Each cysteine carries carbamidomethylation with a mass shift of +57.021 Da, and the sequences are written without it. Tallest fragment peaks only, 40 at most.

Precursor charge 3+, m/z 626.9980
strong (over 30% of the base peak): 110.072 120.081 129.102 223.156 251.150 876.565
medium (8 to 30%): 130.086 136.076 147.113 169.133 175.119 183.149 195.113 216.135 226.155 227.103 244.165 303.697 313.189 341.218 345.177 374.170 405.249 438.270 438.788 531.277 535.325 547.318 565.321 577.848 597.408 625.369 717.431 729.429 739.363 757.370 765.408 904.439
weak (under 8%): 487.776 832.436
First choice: none found

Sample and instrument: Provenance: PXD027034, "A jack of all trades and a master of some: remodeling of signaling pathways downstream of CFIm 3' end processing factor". The sample material stems from Homo sapiens. Experimental condition: material: cultured cells (cell line). Mass spectrometer: Q Exactive HF.